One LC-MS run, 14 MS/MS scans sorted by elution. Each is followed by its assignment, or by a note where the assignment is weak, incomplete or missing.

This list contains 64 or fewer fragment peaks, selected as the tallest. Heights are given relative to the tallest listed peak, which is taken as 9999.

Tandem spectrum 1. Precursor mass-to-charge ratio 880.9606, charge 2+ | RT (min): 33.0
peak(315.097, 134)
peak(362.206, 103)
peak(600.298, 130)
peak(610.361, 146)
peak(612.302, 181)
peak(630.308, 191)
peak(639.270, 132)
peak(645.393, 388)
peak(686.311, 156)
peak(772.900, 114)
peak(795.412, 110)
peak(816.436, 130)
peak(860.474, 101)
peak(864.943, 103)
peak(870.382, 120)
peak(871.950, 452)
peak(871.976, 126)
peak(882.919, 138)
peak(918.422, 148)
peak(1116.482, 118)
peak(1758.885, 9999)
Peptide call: EAKAETATDAQGLLSQK
Match confidence: fairly confident
Competing matches: none
Fragment assignments: 362.206 y3+, 612.302 b6-H2O+, 630.308 b6+, 645.393 y6+, 816.436 y16++, 871.950 precursor-H2O++

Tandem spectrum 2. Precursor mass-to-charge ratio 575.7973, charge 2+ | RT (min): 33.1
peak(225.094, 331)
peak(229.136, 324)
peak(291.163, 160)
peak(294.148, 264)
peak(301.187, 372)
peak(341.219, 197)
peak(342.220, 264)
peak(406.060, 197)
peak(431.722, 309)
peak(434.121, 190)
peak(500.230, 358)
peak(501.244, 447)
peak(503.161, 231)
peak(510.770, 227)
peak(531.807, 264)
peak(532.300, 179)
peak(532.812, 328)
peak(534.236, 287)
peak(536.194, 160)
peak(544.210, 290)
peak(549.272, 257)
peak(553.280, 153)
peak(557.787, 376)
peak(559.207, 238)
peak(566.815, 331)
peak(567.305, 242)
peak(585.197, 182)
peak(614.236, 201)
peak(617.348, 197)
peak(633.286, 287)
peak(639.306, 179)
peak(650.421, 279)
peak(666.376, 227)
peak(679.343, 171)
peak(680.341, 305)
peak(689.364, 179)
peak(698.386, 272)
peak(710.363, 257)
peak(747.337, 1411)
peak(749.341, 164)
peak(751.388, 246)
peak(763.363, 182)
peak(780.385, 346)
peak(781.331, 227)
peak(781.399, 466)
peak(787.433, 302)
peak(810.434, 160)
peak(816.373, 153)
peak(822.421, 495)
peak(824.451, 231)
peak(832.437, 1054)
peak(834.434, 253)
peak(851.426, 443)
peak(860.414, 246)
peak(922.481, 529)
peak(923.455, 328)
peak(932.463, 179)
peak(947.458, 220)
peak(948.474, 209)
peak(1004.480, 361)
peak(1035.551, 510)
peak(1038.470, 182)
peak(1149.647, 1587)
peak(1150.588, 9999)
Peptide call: DRFDVNISGK
Match confidence: fairly confident
Competing matches: none
Fragment assignments: 291.163 y3+, 431.722 y8-NH3++, 534.236 b4+, 617.348 y6+, 633.286 b5+, 747.337 b6+, 860.414 b7+, 947.458 b8+, 1004.480 b9+, 1035.551 y9+

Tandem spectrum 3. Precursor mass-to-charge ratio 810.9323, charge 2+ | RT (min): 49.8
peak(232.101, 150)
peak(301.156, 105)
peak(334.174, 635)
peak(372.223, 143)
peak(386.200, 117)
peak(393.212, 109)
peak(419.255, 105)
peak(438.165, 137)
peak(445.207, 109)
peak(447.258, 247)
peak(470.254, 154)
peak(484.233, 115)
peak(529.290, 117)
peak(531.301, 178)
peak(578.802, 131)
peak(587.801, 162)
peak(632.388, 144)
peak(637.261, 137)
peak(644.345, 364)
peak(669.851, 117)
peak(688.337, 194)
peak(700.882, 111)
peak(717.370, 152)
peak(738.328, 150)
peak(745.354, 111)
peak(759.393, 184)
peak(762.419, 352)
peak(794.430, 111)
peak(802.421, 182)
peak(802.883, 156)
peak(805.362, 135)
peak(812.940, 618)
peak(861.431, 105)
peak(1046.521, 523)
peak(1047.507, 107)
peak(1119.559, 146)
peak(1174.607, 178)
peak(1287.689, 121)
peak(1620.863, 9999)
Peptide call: GYLLKGETVEGAIDR
Match confidence: fairly confident
Competing matches: none
Fragment assignments: 334.174 b3+, 386.200 y3-NH3+, 447.258 b4+, 578.802 y11-H2O++, 587.801 y11++, 632.388 b6+, 644.345 y12++, 700.882 y13++, 759.393 y7+, 802.421 precursor-NH3++, 1046.521 y10+, 1174.607 y11+, 1287.689 y12+

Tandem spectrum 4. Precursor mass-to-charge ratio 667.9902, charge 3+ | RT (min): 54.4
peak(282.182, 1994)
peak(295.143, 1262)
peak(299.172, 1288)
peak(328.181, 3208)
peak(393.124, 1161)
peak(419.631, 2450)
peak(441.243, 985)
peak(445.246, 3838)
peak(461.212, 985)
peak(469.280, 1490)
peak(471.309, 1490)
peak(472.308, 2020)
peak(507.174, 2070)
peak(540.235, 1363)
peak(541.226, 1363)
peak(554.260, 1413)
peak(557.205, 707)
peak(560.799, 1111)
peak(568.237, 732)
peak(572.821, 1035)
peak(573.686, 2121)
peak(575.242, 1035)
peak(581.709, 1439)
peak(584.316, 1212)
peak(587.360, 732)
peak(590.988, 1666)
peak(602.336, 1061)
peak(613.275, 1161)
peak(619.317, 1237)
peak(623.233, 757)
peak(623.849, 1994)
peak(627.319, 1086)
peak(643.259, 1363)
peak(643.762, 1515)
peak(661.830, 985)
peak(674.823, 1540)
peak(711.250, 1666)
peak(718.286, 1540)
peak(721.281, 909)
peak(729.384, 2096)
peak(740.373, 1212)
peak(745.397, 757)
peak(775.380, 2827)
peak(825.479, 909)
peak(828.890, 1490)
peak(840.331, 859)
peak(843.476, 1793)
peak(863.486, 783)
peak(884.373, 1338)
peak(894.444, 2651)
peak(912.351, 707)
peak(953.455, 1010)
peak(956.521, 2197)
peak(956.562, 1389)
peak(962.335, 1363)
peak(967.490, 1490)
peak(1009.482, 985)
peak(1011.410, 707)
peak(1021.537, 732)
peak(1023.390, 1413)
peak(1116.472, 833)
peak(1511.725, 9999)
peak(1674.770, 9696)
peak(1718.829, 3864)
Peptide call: VDLYYNDYNIEEPAKR
Match confidence: fairly confident
Competing matches: none
Fragment assignments: 328.181 b3+, 471.309 y4+, 554.260 internal LYYN, 674.823 y11++, 729.384 y6+, 828.890 y13-H2O++, 894.444 y14++, 956.521 y8+, 1511.725 y12+, 1674.770 y13+

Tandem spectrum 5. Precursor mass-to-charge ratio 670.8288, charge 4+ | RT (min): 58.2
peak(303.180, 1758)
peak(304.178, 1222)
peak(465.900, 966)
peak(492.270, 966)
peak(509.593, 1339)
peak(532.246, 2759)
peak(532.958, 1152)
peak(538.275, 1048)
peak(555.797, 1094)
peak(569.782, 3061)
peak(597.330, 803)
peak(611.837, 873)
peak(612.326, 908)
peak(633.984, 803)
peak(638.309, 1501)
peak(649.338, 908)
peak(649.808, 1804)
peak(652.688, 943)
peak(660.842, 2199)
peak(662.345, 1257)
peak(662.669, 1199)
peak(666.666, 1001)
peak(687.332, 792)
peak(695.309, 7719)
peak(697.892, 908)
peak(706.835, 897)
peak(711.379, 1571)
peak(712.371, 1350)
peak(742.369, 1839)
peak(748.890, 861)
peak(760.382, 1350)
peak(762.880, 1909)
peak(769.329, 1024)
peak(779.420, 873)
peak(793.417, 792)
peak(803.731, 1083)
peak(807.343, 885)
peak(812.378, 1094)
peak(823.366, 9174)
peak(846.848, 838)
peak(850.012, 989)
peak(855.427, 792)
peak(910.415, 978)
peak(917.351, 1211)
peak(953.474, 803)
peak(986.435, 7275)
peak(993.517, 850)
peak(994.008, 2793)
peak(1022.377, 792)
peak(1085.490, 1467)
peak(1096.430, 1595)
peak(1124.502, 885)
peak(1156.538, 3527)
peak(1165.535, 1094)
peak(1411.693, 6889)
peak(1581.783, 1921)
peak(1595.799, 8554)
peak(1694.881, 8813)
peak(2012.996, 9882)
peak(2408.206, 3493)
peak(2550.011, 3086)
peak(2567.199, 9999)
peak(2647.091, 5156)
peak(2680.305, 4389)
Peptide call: IC[Carbamidomethyl]EAFRPVTAEHIAVYGAYNDQR
Match confidence: fairly confident
Competing matches: none
Fragment assignments: 303.180 y2+, 304.178 internal FR, 532.246 y4+, 662.669 b18+++, 695.309 y5+, 762.880 b13++, 823.366 y7+, 986.435 y8+, 993.517 b18++, 1085.490 y9+, 1156.538 y10+, 1411.693 b12+, 1595.799 b14+, 1694.881 b15+, 2567.199 y22+, 2680.305 precursor+

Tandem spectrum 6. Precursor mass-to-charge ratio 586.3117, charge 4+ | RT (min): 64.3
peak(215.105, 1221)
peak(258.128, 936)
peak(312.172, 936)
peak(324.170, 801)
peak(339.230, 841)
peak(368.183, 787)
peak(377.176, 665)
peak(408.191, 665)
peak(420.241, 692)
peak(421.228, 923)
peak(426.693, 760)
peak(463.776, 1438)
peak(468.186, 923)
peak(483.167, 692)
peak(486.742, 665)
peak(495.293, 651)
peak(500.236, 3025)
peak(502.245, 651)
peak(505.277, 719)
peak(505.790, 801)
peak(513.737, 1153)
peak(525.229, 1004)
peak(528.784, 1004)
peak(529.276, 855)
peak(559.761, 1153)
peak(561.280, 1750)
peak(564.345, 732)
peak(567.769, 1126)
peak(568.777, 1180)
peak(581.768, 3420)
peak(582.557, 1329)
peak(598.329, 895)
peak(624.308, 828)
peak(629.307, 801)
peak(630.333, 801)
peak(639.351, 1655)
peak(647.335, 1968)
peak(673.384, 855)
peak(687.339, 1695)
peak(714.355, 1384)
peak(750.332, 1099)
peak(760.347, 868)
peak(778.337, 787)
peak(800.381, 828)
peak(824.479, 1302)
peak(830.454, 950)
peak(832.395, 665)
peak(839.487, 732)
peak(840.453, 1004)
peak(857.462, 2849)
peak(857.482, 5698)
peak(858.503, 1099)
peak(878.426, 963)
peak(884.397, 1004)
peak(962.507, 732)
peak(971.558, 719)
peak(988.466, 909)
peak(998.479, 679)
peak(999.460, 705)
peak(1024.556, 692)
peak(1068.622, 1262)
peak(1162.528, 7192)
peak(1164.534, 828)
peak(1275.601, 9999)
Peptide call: HLDDRNTFYLPIPLKSNNGK
Match confidence: fairly confident
Competing matches: none
Fragment assignments: 420.241 y8-H2O++, 500.236 b8++, 581.768 b9++, 629.307 b10-H2O++, 647.335 y6+, 840.453 y8-NH3+, 857.482 y8+, 999.460 b8+, 1162.528 b9+, 1275.601 b10+

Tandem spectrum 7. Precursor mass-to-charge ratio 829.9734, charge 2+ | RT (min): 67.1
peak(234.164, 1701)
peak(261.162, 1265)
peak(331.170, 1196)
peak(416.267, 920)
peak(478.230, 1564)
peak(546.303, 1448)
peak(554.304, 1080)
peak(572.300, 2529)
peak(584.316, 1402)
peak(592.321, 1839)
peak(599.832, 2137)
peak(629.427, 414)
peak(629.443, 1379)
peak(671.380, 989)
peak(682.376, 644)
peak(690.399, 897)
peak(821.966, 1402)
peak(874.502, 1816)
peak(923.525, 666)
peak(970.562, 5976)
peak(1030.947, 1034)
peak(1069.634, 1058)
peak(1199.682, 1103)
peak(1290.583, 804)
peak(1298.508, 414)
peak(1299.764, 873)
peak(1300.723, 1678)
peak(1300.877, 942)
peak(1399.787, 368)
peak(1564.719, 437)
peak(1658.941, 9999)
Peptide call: LFVTEVPEDLKQIK
Match confidence: fairly confident
Competing matches: none
Fragment assignments: 261.162 b2+, 572.300 b5-H2O+, 599.832 y10++, 629.427 y5+, 671.380 b6-H2O+, 970.562 y8+, 1069.634 y9+, 1658.941 precursor+

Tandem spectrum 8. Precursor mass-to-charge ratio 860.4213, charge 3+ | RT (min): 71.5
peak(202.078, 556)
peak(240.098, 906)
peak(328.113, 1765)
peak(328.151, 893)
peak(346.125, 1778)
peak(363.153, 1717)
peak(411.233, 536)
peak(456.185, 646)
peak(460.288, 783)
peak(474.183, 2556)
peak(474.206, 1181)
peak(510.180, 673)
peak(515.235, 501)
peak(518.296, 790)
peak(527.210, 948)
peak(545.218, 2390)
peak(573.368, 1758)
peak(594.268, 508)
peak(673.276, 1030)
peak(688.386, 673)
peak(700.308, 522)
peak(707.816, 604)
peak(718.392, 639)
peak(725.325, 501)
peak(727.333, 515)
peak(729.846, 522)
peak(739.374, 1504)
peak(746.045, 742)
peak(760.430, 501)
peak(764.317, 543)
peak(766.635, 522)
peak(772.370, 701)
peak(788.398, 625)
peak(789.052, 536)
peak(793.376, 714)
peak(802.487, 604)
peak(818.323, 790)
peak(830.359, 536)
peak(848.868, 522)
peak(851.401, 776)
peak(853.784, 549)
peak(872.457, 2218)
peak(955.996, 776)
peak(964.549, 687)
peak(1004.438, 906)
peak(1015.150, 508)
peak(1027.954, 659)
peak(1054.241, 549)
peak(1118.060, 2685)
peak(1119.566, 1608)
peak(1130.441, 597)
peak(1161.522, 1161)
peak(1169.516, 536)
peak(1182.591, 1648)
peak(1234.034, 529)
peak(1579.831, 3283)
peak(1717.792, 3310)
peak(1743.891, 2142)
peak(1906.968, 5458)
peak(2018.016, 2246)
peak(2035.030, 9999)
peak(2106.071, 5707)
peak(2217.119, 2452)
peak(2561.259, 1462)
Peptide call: DTEQAQYYFVQGNAYLDLANKK
Match confidence: fairly confident
Competing matches: none
Fragment assignments: 328.113 b3-H2O+, 346.125 b3+, 460.288 y4+, 474.183 b4+, 474.206 internal YYF, 518.296 y9++, 527.210 b5-H2O+, 545.218 b5+, 573.368 y5+, 673.276 b6+, 788.398 y20+++, 818.323 b7-H2O+, 872.457 y15++, 964.549 y8+, 1743.891 y15+, 1906.968 y16+, 2018.016 y17-NH3+, 2035.030 y17+, 2106.071 y18+, 2217.119 y19-NH3+

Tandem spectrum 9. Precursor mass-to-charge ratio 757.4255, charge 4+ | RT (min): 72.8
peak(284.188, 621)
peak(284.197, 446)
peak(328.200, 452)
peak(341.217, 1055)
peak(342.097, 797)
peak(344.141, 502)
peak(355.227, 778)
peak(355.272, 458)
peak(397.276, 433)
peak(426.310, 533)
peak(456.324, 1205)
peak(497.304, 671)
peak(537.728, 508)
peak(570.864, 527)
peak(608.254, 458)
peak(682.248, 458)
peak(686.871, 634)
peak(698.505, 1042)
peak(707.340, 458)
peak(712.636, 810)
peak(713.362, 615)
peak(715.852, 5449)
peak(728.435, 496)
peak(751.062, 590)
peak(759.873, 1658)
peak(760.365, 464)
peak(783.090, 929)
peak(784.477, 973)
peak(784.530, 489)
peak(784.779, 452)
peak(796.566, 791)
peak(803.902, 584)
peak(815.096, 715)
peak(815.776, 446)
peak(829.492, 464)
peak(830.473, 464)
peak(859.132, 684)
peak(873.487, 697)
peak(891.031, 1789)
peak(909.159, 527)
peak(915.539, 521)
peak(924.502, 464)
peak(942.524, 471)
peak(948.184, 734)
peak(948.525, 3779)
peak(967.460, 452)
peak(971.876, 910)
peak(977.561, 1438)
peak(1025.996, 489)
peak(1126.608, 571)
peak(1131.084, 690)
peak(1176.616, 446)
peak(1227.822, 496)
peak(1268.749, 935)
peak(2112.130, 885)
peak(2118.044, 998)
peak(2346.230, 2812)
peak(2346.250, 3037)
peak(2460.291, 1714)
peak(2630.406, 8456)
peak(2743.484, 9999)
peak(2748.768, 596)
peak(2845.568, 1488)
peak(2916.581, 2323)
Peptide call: IAVLGLNPHC[Carbamidomethyl]GDGGVIGKEDDLVLKPVLK
Match confidence: fairly confident
Competing matches: none
Fragment assignments: 284.197 b3+, 341.217 internal AVLG, 397.276 b4+, 456.324 y4+, 796.566 y7+, 815.096 b24+++, 915.539 b9+, 948.184 y27+++, 971.876 y28+++, 1268.749 y11+, 2112.130 y20+, 2118.044 b21+, 2346.250 y22+, 2460.291 y23+, 2630.406 y25+, 2743.484 y26+

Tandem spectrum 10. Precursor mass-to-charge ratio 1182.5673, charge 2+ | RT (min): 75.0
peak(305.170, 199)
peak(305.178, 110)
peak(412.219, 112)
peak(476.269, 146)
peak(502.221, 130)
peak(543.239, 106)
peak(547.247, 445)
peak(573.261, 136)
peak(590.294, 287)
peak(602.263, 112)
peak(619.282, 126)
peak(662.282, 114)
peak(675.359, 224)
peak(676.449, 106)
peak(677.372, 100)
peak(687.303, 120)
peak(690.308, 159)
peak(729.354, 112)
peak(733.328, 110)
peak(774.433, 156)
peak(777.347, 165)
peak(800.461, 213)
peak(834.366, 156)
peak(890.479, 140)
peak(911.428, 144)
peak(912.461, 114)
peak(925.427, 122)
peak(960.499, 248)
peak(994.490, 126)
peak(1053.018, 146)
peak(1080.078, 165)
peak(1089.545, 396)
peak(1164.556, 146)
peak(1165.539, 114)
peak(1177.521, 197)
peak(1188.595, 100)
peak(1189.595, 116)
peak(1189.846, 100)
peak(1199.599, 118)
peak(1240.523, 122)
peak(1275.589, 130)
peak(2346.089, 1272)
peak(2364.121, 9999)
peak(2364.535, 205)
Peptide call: FDNGLADTNDLVEADVEQLSAK
Match confidence: fairly confident
Competing matches: none
Fragment assignments: 305.178 y3+, 547.247 b5+, 675.359 y6+, 733.328 b7+, 774.433 y7+, 834.366 b8+, 960.499 y9+, 994.490 y19++, 1089.545 y10+, 1188.595 y11+, 1189.595 y11+ 13C, 1275.589 b12+, 2364.121 precursor+

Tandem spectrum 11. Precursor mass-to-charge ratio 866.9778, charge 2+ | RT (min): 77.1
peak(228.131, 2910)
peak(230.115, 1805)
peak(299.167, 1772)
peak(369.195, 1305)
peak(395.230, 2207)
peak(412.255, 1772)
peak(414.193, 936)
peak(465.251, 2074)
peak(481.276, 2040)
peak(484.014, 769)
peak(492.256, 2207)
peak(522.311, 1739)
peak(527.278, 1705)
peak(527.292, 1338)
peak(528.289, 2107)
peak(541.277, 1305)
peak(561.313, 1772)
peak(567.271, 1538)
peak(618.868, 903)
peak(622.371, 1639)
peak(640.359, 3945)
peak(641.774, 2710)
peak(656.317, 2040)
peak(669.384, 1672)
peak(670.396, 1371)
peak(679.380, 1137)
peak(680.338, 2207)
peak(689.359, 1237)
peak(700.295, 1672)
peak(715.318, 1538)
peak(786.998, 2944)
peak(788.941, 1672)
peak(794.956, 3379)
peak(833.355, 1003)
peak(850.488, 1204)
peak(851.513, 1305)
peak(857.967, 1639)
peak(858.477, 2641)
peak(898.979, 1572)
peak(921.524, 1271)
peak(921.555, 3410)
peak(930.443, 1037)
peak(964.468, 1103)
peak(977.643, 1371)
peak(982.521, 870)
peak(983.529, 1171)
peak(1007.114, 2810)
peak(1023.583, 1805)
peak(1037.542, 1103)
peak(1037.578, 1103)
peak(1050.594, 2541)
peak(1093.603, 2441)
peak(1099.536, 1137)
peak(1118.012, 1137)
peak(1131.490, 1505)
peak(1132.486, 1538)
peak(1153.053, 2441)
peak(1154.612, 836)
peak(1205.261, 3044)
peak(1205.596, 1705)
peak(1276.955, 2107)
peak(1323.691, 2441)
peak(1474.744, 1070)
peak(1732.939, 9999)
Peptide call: LNALDLGDATNYIVLK
Match confidence: fairly confident
Competing matches: none
Fragment assignments: 228.131 b2+, 299.167 b3+, 395.230 b4-NH3+, 412.255 b4+, 414.193 internal NALD, 527.278 b5+, 640.359 b6+, 679.380 b7-H2O+, 850.488 y7+, 857.967 precursor-H2O++, 858.477 precursor-NH3++, 921.555 y8+, 1093.603 y10+, 1732.939 precursor+

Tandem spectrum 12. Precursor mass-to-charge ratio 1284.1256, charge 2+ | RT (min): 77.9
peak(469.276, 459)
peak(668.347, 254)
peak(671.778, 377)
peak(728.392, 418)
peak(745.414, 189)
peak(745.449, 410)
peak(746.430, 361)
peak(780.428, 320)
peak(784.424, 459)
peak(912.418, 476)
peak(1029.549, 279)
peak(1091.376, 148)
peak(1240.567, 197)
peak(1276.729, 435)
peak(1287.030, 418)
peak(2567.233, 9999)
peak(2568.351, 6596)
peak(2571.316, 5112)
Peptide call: INAGIYIPDADNNWTEIANFSTK
Match confidence: tentative
Competing matches: none
Fragment assignments: 469.276 b5+, 728.392 b7-NH3+, 745.414 b7+, 780.428 y7+, 1240.567 b12-NH3+, 2567.233 precursor+

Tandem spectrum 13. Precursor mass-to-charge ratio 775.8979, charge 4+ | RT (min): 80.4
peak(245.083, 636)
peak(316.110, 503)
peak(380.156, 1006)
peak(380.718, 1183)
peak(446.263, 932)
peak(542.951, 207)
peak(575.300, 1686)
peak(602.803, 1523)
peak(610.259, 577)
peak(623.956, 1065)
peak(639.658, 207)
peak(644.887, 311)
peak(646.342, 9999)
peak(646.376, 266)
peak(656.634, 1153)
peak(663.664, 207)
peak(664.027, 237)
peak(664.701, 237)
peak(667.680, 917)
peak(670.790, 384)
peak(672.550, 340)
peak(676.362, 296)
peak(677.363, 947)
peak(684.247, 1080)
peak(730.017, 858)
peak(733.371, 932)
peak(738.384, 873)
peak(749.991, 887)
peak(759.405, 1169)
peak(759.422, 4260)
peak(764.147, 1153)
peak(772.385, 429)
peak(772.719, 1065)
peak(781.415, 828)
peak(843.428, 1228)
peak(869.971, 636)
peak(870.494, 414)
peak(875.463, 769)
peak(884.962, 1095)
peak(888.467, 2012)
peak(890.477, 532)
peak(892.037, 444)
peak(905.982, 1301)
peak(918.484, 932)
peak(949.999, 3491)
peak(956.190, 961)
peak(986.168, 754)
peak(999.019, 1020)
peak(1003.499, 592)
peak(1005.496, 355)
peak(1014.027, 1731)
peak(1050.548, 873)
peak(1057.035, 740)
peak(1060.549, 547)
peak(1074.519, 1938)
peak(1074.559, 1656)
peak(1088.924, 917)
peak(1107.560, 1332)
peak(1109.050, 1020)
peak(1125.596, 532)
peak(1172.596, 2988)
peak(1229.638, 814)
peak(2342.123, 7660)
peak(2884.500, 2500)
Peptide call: TDYVDLFLLHRPSPLMQADEIAEAVEK
Match confidence: fairly confident
Competing matches: none
Fragment assignments: 446.263 y4+, 575.300 y5+, 646.342 y6+, 676.362 b17+++, 738.384 b19+++, 759.422 y7+, 772.385 y14++, 875.463 b15-H2O++, 888.467 y8+, 949.999 b16++, 1003.499 y9+, 1005.496 b17-NH3++, 1014.027 b17++, 1074.519 y10+, 2342.123 b20+, 2884.500 y25+

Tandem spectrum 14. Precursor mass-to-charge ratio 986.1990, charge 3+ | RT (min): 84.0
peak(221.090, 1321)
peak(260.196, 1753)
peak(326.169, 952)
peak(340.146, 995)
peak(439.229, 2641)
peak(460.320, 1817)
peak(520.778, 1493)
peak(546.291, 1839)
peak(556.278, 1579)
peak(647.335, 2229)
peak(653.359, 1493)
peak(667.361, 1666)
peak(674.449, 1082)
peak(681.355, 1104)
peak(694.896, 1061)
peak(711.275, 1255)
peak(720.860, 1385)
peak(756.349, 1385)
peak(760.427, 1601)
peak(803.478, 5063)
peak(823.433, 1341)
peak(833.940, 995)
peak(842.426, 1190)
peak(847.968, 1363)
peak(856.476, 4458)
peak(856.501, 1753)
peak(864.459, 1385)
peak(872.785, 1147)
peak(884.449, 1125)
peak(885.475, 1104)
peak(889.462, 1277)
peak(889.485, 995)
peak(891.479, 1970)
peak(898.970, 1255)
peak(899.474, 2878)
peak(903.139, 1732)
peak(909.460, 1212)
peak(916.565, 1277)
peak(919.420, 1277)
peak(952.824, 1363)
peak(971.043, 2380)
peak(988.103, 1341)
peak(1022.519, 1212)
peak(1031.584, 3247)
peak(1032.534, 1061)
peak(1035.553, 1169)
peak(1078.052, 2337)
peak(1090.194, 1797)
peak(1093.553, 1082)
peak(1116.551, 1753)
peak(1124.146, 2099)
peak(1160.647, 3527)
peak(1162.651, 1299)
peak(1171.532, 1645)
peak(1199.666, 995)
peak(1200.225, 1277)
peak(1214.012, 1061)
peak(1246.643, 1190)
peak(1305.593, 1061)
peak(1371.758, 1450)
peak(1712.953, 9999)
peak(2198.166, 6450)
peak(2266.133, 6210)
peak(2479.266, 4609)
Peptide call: LTPYATIEENLPNLNLEDIETITVLK
Match confidence: fairly confident
Competing matches: none
Fragment assignments: 260.196 y2+, 439.229 internal NLPN, 460.320 y4+, 546.291 b5+, 647.335 b6+, 674.449 y6+, 681.355 internal PNLNLE, 760.427 b7+, 803.478 y7+, 847.968 y15-NH3++, 856.476 y15++, 889.462 b8+, 916.565 y8+, 1031.584 y9+, 1160.647 y10+, 2266.133 b20-NH3+, 2479.266 b22-H2O+

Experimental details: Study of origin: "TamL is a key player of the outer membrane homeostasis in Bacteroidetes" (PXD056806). The sample analysed here came from Flavobacterium johnsoniae. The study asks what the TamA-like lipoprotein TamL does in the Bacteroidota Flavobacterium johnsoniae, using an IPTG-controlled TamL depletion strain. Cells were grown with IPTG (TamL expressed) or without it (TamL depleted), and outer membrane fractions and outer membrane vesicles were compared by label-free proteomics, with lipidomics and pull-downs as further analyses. Recorded for this sample: medium: CYE medium. Digestion was done with trypsin. The mass spectrometer was timsTOF Pro.